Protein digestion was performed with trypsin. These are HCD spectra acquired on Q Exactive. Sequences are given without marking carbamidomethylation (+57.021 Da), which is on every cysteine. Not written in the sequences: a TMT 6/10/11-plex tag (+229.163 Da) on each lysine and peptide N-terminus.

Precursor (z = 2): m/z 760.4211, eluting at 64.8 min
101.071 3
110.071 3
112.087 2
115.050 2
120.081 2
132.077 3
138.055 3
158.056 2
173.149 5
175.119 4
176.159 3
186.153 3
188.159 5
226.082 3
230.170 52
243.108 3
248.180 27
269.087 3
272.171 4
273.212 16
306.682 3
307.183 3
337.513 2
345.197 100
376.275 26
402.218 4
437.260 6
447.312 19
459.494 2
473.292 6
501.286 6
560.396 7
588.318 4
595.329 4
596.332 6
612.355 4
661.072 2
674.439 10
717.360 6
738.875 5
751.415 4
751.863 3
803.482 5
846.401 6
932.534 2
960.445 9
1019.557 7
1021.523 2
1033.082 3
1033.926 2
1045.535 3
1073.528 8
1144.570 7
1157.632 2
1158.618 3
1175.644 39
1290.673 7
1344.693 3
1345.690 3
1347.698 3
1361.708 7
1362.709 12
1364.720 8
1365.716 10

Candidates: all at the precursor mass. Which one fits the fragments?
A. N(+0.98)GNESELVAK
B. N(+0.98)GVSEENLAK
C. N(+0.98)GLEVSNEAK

Candidate B, N(+0.98)GVSEENLAK. How many b and y ions match? 8 for A, 16 for B and 8 for C.

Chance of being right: 99%
Assigned peaks:
* 345.20 = b1
* 230.17 = intact tag
* 1175.64 = y9
* 376.28 = y1
* 447.31 = y2
* 674.44 = y4
* 960.45 = b7
* 1073.53 = b8
* 560.40 = y3
* 1019.56 = y7
* 1144.57 = b9
* 473.29 = a3
* 501.29 = b3
* 717.36 = b5
* 846.40 = b6
* 803.48 = y5
* 402.22 = b2
* 588.32 = b4
* 751.42 = precursor-H2O^2+
* 1045.54 = a8
* 1158.62 = y9-NH3
* 1157.63 = y9-H2O